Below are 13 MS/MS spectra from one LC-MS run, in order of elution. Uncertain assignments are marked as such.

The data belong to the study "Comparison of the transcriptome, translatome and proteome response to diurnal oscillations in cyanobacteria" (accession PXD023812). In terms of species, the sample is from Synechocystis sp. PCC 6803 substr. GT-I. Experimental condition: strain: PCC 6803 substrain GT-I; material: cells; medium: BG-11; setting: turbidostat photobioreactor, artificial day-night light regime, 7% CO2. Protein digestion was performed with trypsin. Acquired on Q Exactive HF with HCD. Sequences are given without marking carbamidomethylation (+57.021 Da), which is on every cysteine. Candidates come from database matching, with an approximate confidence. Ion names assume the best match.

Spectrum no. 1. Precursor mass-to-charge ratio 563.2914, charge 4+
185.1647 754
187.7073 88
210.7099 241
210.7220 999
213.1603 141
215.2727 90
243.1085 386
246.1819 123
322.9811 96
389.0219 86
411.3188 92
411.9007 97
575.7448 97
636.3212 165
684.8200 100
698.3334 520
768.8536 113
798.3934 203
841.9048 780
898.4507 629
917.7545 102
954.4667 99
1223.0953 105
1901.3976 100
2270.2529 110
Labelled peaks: 246.1819 [y2 +VK]; 698.3334 [y12 2+]; 798.3934 [y14 2+ +SL]; 841.9048 [y15 2+ +S]; 898.4507 [y16 2+ +L]; 213.1603 [b2 +LV]; 185.1647 [a2]; 243.1085 [NQ internal]
What it could be:
- LVNQLSSLPDRNTHN(+0.98)GQEVK (moderate)
- LVNQLSSLPDRN(+0.98)THNGQEVK (very weak)

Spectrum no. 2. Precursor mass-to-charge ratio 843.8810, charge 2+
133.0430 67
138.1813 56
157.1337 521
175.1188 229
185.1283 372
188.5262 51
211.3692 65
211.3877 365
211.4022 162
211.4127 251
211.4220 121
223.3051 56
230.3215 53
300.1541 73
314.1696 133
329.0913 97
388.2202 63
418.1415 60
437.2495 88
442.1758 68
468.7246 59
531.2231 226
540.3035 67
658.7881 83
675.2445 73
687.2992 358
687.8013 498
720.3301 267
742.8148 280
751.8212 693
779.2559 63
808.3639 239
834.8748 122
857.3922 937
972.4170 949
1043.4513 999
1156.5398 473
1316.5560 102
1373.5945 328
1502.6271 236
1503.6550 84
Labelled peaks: 175.1188 [y1 +R]; 437.2495 [y3 +YV]; 720.3301 [y6 +N(-17.03)GE]; 857.3922 [y7 +H]; 972.4170 [y8 +D]; 1043.4513 [y9 +A]; 1156.5398 [y10 +L]; 1316.5560 [y11 +C]; 658.7881 [y11 2+]; 1373.5945 [y12 +G]; 687.2992 [y12 2+]; 1502.6271 [y13 +E]; 751.8212 [y13 2+]; 808.3639 [y14 2+ +L]; 185.1283 [b2 +AL]; 314.1696 [b3 +E]; 531.2231 [b5 +GC]; 742.8148 [y13-H2O 2+]; 157.1337 [a2]; 834.8748 [precursor-H2O 2+]; 300.1541 [LEG internal]; 133.0430 [imm(C(cam))]; 687.8013 [y12 2+ 13C]
What it could be:
- ALEGCLADHN(-17.03)GEYVR (moderate)

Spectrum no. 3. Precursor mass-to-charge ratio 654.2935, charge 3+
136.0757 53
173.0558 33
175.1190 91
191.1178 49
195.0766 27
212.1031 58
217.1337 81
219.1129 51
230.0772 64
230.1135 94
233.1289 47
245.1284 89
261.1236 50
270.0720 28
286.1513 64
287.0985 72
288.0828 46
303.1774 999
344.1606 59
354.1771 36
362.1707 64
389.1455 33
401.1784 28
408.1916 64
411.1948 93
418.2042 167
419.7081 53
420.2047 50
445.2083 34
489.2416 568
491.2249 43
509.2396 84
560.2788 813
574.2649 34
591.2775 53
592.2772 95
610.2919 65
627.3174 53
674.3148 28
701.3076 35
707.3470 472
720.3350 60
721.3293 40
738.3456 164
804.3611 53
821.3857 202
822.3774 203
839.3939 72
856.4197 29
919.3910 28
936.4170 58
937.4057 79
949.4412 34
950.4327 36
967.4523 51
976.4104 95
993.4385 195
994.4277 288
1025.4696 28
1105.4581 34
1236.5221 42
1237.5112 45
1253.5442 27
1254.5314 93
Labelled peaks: 175.1190 [y1 +R]; 303.1774 [y2 +Q]; 418.2042 [y3 +D]; 489.2416 [y4 +A]; 560.2788 [y5 +A]; 707.3470 [y6 +F]; 354.1771 [y6 2+]; 822.3774 [y7 +N(+0.98)]; 937.4057 [y8 +N(+0.98)]; 994.4277 [y9 +G]; 245.1284 [b2 +FP]; 408.1916 [b3 +Y]; 509.2396 [b4 +T]; 610.2919 [b5 +T]; 738.3456 [b6 +Q]; 839.3939 [b7 +T]; 967.4523 [b8 +Q]; 1254.5314 [b11 +GN(+0.98)N(+0.98)]; 286.1513 [y2-NH3]; 401.1784 [y3-NH3]; 804.3611 [y7-H2O]; 919.3910 [y8-H2O]; 976.4104 [y9-H2O]; 1105.4581 [y10-NH3]; 491.2249 [b4-H2O]; 592.2772 [b5-H2O]; 720.3350 [b6-H2O]; 821.3857 [b7-H2O]; 949.4412 [b8-H2O]; 950.4327 [b8-NH3]; 1236.5221 [b11-H2O]; 1237.5112 [b11-NH3]; 217.1337 [a2]; 173.0558 [GN(+0.98) internal]; 191.1178 [FA-CO internal]; 212.1031 [TQ-H2O internal]; 219.1129 [FA internal]; 230.1135 [TQ internal]; 233.1289 [PY-CO internal]; 261.1236 [PY internal]; 288.0828 [GN(+0.98)N(+0.98) internal]; 344.1606 [PYT-H2O internal]; 362.1707 [PYT internal]; 591.2775 [PYTTQ internal]; 136.0757 [imm(Y)]
What it could be:
- FPYTTQTQGN(+0.98)N(+0.98)FAADQR (strong)
Calculated mass: 1959.8599 Da

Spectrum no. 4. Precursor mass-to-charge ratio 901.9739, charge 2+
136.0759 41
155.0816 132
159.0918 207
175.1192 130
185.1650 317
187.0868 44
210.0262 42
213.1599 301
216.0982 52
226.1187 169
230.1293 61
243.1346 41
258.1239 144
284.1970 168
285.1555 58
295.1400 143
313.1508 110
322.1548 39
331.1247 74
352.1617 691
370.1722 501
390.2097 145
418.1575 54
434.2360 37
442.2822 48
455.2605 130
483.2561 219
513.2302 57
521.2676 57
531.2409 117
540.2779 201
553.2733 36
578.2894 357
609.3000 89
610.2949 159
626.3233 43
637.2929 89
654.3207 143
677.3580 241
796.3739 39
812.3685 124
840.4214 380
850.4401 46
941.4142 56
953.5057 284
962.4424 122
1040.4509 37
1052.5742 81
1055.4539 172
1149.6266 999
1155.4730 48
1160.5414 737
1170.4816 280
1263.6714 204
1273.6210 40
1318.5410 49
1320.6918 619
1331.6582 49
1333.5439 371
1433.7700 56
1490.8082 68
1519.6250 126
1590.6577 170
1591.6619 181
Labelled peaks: 175.1192 [y1 +R]; 434.2360 [y4 +TTG]; 521.2676 [y5 +S]; 578.2894 [y6 +G]; 677.3580 [y7 +V]; 840.4214 [y8 +Y]; 953.5057 [y9 +L]; 1052.5742 [y10 +V]; 1149.6266 [y11 +P]; 1263.6714 [y12 +N]; 1320.6918 [y13 +G]; 1433.7700 [y14 +I]; 1490.8082 [y15 +G]; 155.0816 [b2 +(+26.02)-AG]; 226.1187 [b3 +A]; 313.1508 [b4 +S]; 370.1722 [b5 +G]; 483.2561 [b6 +I]; 540.2779 [b7 +G]; 654.3207 [b8 +N]; 850.4401 [b10 +PV]; 295.1400 [b4-H2O]; 352.1617 [b5-H2O]; 637.2929 [b8-NH3]; 285.1555 [a4]; 455.2605 [a6]; 626.3233 [a8]; 185.1650 [VL-CO internal]; 213.1599 [VL internal]; 216.0982 [GAS internal]; 136.0759 [imm(Y)]
What it could be:
- (+26.02)-AGASGIGNPVLYVGSTTGR (strong)
Calculated mass: 1801.9323 Da

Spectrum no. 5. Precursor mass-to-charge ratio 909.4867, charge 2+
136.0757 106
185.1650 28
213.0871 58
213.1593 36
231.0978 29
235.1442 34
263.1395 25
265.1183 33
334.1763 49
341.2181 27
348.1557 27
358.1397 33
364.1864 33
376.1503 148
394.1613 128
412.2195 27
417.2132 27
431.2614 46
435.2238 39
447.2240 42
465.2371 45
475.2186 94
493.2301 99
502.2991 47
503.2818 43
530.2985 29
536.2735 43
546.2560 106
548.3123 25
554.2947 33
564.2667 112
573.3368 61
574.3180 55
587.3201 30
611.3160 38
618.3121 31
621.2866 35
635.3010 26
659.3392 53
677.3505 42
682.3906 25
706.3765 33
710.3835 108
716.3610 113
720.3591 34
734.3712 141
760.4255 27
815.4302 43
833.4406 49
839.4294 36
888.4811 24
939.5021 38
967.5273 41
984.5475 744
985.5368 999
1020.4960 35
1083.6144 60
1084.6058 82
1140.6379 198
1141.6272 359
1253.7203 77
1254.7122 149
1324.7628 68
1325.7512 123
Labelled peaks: nothing assigned
What it could be: none found

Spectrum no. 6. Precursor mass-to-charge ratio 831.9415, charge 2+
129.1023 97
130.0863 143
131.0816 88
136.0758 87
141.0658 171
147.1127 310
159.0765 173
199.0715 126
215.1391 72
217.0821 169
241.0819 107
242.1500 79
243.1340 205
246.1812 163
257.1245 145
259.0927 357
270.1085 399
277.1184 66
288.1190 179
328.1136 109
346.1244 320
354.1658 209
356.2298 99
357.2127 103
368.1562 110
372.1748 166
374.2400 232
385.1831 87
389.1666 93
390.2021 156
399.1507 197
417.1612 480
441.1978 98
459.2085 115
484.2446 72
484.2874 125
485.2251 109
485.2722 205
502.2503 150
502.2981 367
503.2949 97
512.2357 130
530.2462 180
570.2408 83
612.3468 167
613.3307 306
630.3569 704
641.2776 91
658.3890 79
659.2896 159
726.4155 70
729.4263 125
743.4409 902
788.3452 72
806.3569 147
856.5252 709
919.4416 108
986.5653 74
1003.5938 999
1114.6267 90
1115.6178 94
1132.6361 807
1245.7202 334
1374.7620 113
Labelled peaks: 147.1127 [y1 +K]; 246.1812 [y2 +V]; 374.2400 [y3 +Q]; 502.2981 [y4 +Q]; 630.3569 [y5 +Q]; 743.4409 [y6 +I]; 856.5252 [y7 +L]; 1003.5938 [y8 +F]; 1132.6361 [y9 +E]; 1245.7202 [y10 +L]; 1374.7620 [y11 +E]; 159.0765 [b2 +AS]; 288.1190 [b3 +E]; 417.1612 [b4 +E]; 530.2462 [b5 +L]; 659.2896 [b6 +E]; 806.3569 [b7 +F]; 919.4416 [b8 +L]; 129.1023 [y1-H2O]; 130.0863 [y1-NH3]; 356.2298 [y3-H2O]; 357.2127 [y3-NH3]; 484.2874 [y4-H2O]; 485.2722 [y4-NH3]; 613.3307 [y5-NH3]; 726.4155 [y6-NH3]; 986.5653 [y8-NH3]; 1114.6267 [y9-H2O]; 1115.6178 [y9-NH3]; 141.0658 [b2-H2O]; 270.1085 [b3-H2O]; 399.1507 [b4-H2O]; 512.2357 [b5-H2O]; 641.2776 [b6-H2O]; 788.3452 [b7-H2O]; 131.0816 [a2]; 389.1666 [a4]; 502.2503 [a5]; 199.0715 [SE-H2O internal]; 215.1391 [EL-CO internal]; 217.0821 [SE internal]; 241.0819 [EE-H2O internal]; 242.1500 [IQ internal]; 243.1340 [EL internal]; 257.1245 [QQ internal]; 259.0927 [EE internal]; 277.1184 [EF internal]; 328.1136 [SEE-H2O internal]; 346.1244 [SEE internal]; 354.1658 [EEL-H2O internal]; 372.1748 [EEL internal]; 385.1831 [QQQ internal]; 390.2021 [LEF internal]; 459.2085 [SEEL internal]
What it could be:
- ASEELEFLIQQQVK isolated at M+1 (very strong)
Calculated mass: 1660.8672 Da

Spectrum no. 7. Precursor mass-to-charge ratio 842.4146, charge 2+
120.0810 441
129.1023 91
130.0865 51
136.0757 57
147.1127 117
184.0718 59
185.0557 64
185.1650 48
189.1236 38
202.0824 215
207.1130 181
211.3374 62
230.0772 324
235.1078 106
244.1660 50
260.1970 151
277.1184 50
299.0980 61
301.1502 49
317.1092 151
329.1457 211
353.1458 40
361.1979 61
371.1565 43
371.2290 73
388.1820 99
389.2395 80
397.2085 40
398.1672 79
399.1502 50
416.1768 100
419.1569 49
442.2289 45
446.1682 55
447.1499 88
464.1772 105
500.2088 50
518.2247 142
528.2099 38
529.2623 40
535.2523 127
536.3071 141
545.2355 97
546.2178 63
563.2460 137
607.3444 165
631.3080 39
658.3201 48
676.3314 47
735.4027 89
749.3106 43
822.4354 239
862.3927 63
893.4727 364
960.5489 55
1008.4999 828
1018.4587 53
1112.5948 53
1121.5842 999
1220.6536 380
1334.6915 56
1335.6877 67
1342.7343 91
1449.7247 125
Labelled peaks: 147.1127 [y1 +K]; 260.1970 [y2 +L]; 389.2395 [y3 +E]; 536.3071 [y4 +F]; 607.3444 [y5 +A]; 735.4027 [y6 +Q]; 822.4354 [y7 +S]; 893.4727 [y8 +A]; 1008.4999 [y9 +D]; 1121.5842 [y10 +L]; 1220.6536 [y11 +V]; 1334.6915 [y12 +N]; 1449.7247 [y13 +N(+0.98)]; 235.1078 [b2 +FS]; 464.1772 [b4 +N(+0.98)N]; 563.2460 [b5 +V]; 676.3314 [b6 +L]; 862.3927 [b8 +DA]; 129.1023 [y1-H2O]; 130.0865 [y1-NH3]; 371.2290 [y3-H2O]; 446.1682 [b4-H2O]; 447.1499 [b4-NH3]; 545.2355 [b5-H2O]; 546.2178 [b5-NH3]; 658.3201 [b6-H2O]; 207.1130 [a2]; 535.2523 [a5]; 202.0824 [N(+0.98)N-CO internal]; 230.0772 [N(+0.98)N internal]; 277.1184 [FE internal]; 299.0980 [SN(+0.98)N-H2O internal]; 317.1092 [SN(+0.98)N internal]; 329.1457 [N(+0.98)NV internal]; 416.1768 [SN(+0.98)NV internal]; 442.2289 [N(+0.98)NVL internal]; 120.0810 [imm(F)]; 1335.6877 [y12 13C]
What it could be:
- FSN(+0.98)NVLDASQAFELK (moderate)
- FSNN(+0.98)VLDASQAFELK (very weak)

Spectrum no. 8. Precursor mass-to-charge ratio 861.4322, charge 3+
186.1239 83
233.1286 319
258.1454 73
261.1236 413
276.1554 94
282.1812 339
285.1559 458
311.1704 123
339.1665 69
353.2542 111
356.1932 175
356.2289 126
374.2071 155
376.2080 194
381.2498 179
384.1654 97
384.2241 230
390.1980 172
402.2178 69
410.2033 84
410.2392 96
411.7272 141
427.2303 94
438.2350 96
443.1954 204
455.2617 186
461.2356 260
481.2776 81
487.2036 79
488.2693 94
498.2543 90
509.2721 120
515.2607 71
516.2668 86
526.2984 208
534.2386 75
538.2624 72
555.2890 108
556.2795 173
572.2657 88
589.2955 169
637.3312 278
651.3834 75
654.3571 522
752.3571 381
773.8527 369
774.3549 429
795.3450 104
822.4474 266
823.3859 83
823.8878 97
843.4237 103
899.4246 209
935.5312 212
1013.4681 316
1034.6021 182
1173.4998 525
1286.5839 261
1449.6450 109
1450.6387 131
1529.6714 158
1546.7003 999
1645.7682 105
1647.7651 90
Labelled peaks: 276.1554 [y2 +EK]; 390.1980 [y3 +N]; 461.2356 [y4 +A]; 589.2955 [y5 +Q]; 752.3571 [y6 +Y]; 899.4246 [y7 +F]; 1013.4681 [y8 +N]; 1173.4998 [y9 +C]; 1286.5839 [y10 +L]; 1449.6450 [y11 +Y]; 1546.7003 [y12 +P]; 773.8527 [y12 2+]; 1645.7682 [y13 +V]; 823.3859 [y13 2+]; 285.1559 [b3 +VAN]; 384.2241 [b4 +V]; 455.2617 [b5 +A]; 526.2984 [b6 +A]; 654.3571 [b7 +Q]; 822.4474 [b9 +PA]; 935.5312 [b10 +I]; 1034.6021 [b11 +V]; 258.1454 [y2-H2O]; 572.2657 [y5-NH3]; 1529.6714 [y12-NH3]; 438.2350 [b5-NH3]; 509.2721 [b6-NH3]; 637.3312 [b7-NH3]; 356.2289 [a4]; 233.1286 [PY-CO internal]; 261.1236 [PY internal]; 282.1812 [PAI internal]; 356.1932 [ANVA internal]; 374.2071 [PYL internal]; 381.2498 [PAIV internal]; 410.2392 [QPAI internal]; 534.2386 [PYLC internal]; 795.3450 [PYLCNF internal]; 774.3549 [y12 2+ 13C]; 823.8878 [y13 2+ 13C]; 1450.6387 [y11 13C]
What it could be:
- VANVAAQPAIVPYLCNFYQANEK isolated at M+2 (strong)
Calculated mass: 2579.2842 Da

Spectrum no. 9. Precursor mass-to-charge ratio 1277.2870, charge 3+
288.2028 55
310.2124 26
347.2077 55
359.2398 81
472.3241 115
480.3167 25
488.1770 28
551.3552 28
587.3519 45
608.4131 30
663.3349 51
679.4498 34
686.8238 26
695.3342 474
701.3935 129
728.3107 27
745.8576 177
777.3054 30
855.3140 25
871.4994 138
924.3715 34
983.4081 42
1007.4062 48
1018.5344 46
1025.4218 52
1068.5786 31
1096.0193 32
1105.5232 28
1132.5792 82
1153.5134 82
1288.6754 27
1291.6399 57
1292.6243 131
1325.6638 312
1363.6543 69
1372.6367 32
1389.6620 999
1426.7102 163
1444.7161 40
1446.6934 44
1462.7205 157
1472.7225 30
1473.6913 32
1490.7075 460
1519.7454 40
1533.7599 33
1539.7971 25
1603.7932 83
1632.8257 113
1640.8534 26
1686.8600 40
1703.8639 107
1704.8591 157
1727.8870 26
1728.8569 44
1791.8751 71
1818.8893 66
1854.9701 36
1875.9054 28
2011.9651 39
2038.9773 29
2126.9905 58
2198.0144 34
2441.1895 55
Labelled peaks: 288.2028 [y2 +LR]; 359.2398 [y3 +A]; 472.3241 [y4 +L]; 587.3519 [y5 +D]; 701.3935 [y6 +N]; 871.4994 [y8 +GI]; 1018.5344 [y9 +M(+15.99)]; 1132.5792 [y10 +N]; 1389.6620 [y12 +PC]; 695.3342 [y12 2+]; 1490.7075 [y13 +T]; 745.8576 [y13 2+]; 1603.7932 [y14 +I]; 1791.8751 [y16 +ST]; 2011.9651 [y18 +GY]; 2126.9905 [y19 +N(+0.98)]; 2198.0144 [y20 +A]; 777.3054 [b8]; 924.3715 [b9 +F]; 1025.4218 [b10 +T]; 1153.5134 [b11 +K]; 1363.6543 [b13 +PI]; 1462.7205 [b14 +V]; 1519.7454 [b15 +G]; 1632.8257 [b16 +I]; 1703.8639 [b17 +A]; 1818.8893 [b18 +N(+0.98)]; 1875.9054 [b19 +G]; 2038.9773 [b20 +Y]; 2441.1895 [b24]; 1068.5786 [y10-CH4SO]; 1325.6638 [y12-CH4SO]; 1372.6367 [y12-NH3]; 663.3349 [y12-CH4SO 2+]; 686.8238 [y12-NH3 2+]; 1426.7102 [y13-CH4SO]; 1473.6913 [y13-NH3]; 1539.7971 [y14-CH4SO]; 1007.4062 [b10-H2O]; 1444.7161 [b14-H2O]; 1105.5232 [b22-NH3 2+]; 310.2124 [PIV internal]; 480.3167 [PIVGI internal]; 551.3552 [PIVGIA internal]; 1704.8591 [b17 13C]
What it could be:
- AVGFGDDDFTKPIVGIAN(+0.98)GYSTITPCNM(+15.99)GINDLALR (very strong)
Calculated mass: 3828.8339 Da

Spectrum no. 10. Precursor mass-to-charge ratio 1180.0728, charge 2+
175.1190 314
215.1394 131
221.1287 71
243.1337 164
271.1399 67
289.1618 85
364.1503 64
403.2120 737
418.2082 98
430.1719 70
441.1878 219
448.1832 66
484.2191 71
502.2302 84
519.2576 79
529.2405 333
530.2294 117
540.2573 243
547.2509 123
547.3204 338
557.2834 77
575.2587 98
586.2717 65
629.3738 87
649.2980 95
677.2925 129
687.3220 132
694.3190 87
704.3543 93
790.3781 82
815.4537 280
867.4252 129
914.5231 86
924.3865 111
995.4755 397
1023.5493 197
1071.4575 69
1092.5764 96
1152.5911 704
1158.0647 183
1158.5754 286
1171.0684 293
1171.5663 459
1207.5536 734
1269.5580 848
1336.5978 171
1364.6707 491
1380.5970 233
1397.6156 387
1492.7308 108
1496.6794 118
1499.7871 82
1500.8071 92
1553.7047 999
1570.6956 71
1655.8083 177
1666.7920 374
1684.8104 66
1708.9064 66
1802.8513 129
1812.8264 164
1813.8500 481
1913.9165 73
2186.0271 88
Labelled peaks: 175.1190 [y1 +R]; 547.3204 [y5]; 1023.5493 [y9]; 1152.5911 [y10 +E]; 1364.6707 [y12 +PD]; 1492.7308 [y13 +Q]; 1802.8513 [y15 +FY]; 557.2834 [b5]; 704.3543 [b6 +F]; 995.4755 [b8 +YQ]; 1207.5536 [b10 +PD]; 1336.5978 [b11 +E]; 1570.6956 [b13 +YA]; 1812.8264 [b15 +LE]; 2186.0271 [y19-NH3]; 441.1878 [b4-NH3]; 540.2573 [b5-NH3]; 687.3220 [b6-NH3]; 1171.0684 [precursor-H2O 2+]; 1171.5663 [precursor-NH3 2+]; 215.1394 [LE-CO internal]; 243.1337 [LE internal]; 364.1503 [EYA internal]
What it could be:
- RN(-17.03)GFVFYQPDEYALETALSR (very weak)

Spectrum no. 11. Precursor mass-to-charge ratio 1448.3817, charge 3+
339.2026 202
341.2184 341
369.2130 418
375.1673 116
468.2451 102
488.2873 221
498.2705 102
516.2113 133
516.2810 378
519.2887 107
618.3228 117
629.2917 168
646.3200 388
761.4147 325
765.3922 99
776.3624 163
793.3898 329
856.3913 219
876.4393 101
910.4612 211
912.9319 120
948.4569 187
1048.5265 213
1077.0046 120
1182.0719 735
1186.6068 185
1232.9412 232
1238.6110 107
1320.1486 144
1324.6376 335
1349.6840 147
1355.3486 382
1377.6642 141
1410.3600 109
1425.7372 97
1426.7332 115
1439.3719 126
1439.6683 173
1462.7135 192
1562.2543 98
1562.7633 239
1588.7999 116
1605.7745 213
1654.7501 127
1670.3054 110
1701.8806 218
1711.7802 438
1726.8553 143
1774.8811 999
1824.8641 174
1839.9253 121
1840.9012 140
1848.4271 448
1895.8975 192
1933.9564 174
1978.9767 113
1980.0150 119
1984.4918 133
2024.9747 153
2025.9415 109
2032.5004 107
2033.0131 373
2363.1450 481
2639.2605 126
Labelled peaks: 519.2887 [y4]; 761.4147 [y6 +EI]; 876.4393 [y7 +D]; 1048.5265 [y9 +TA]; 1324.6376 [y11 +FE]; 1439.6683 [y12 +D]; 1654.7501 [y14 +SQ]; 1711.7802 [y15 +G]; 856.3913 [y15 2+]; 1824.8641 [y16 +L]; 912.9319 [y16 2+]; 1895.8975 [y17 +A]; 948.4569 [y17 2+]; 1077.0046 [y19 2+ +QE]; 2363.1450 [y21 +PL]; 1182.0719 [y21 2+]; 1238.6110 [y22 2+ +L]; 2639.2605 [y23 +Y]; 1320.1486 [y23 2+]; 1377.6642 [y24 2+ +D]; 1462.7135 [y26 2+ +GI]; 1562.2543 [y28 2+ +AQ]; 1605.7745 [y29 2+ +S]; 1774.8811 [y32 2+ +PLQ]; 1848.4271 [y33 2+ +F]; 2032.5004 [y37 2+]; 1355.3486 [y37 3+]; 375.1673 [b3 +NYP]; 646.3200 [b6 +TGI]; 793.3898 [b7 +F]; 1978.9767 [b18]; 516.2113 [b5-NH3]; 629.2917 [b6-NH3]; 776.3624 [b7-NH3]; 618.3228 [a6]; 765.3922 [a7]; 339.2026 [PLQ internal]; 369.2130 [PTGI internal]; 468.2451 [PLQE internal]; 516.2810 [PTGIF internal]; 1562.7633 [y28 2+ 13C]; 2033.0131 [y37 2+ 13C]
What it could be:
- NYPTGIFPLQSAQGIDYLPLQEALGSQDFETADEITRDK isolated at M+2 (very strong)
Calculated mass: 4340.1125 Da

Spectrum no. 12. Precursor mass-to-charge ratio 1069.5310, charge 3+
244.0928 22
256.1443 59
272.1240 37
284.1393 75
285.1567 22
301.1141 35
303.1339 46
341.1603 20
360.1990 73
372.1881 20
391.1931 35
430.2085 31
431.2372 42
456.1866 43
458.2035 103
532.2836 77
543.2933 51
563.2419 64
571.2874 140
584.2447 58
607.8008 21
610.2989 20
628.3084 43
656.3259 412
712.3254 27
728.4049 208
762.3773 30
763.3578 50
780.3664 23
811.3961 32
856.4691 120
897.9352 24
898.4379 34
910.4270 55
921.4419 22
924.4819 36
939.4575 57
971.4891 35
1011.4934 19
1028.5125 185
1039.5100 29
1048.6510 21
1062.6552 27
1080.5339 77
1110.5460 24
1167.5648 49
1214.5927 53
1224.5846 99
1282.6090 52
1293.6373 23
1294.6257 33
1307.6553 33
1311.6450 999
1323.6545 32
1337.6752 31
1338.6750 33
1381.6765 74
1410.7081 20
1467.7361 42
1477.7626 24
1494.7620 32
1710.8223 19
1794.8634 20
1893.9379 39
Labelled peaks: 360.1990 [y3 +GQR]; 431.2372 [y4 +A]; 532.2836 [y5 +T]; 728.4049 [y7 +PV]; 856.4691 [y8 +Q]; 971.4891 [y9 +D]; 1028.5125 [y10 +G]; 1214.5927 [y11 +W]; 607.8008 [y11 2+]; 1311.6450 [y12 +P]; 656.3259 [y12 2+]; 1410.7081 [y13 +V]; 1467.7361 [y14 +G]; 1710.8223 [y16 +DQ]; 272.1240 [b3 +N(+0.98)GV]; 458.2035 [b4 +W]; 571.2874 [b5 +L]; 628.3084 [b6 +G]; 939.4575 [b9 +PDV]; 1282.6090 [b12 +SQQ]; 1381.6765 [b13 +V]; 1494.7620 [b14 +L]; 1794.8634 [b17 +DQG]; 1893.9379 [b18 +V]; 1011.4934 [y10-NH3]; 1293.6373 [y12-H2O]; 1294.6257 [y12-NH3]; 610.2989 [b6-H2O]; 921.4419 [b9-H2O]; 430.2085 [a4]; 543.2933 [a5]; 244.0928 [DQ internal]; 256.1443 [PW-CO internal]; 284.1393 [PW internal]; 285.1567 [QGV internal]; 301.1141 [DQG internal]; 341.1603 [PWG internal]; 456.1866 [PWGD internal]; 584.2447 [PWGDQ internal]
What it could be:
- N(+0.98)GVWLGPDVSQQVLDQGVPWGDQPVTAGQR isolated at M+2 (strong)
Calculated mass: 3203.5636 Da

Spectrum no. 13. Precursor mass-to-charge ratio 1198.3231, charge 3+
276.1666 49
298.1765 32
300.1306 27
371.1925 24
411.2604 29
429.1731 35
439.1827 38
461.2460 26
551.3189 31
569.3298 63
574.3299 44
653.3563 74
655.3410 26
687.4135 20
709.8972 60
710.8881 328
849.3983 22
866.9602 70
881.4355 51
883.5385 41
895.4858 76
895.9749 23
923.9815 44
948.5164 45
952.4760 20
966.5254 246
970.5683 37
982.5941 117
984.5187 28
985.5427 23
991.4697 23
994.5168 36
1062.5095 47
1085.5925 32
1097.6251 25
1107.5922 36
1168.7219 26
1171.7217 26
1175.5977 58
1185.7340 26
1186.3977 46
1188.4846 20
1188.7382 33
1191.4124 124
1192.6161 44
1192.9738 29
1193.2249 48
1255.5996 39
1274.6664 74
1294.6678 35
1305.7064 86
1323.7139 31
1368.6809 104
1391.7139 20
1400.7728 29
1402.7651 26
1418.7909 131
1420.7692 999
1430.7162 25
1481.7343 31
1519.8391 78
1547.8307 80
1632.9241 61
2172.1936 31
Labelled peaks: 982.5941 [y10]; 1097.6251 [y11 +D]; 1323.7139 [y13 +PE]; 1420.7692 [y14 +P]; 710.8881 [y14 2+]; 1519.8391 [y15 +V]; 1632.9241 [y16 +L]; 298.1765 [b3 +TPV]; 411.2604 [b4 +I]; 569.3298 [b6 +GT]; 895.4858 [b10]; 966.5254 [b11 +A]; 1192.6161 [b13 +PE]; 1305.7064 [b14 +L]; 1418.7909 [b15 +I]; 1547.8307 [b16 +E]; 2172.1936 [b23]; 653.3563 [y13-H2O 2+]; 1402.7651 [y14-H2O]; 551.3189 [b6-H2O]; 948.5164 [b11-H2O]; 1400.7728 [b15-H2O]; 300.1306 [QGGG internal]; 371.1925 [IEQ internal]; 439.1827 [PPED internal]
What it could be:
- TPVIGTPTGAAPELIEQGGGILVPPEDPAEIAAAIVK isolated at M+1 (strong)
Calculated mass: 3590.9447 Da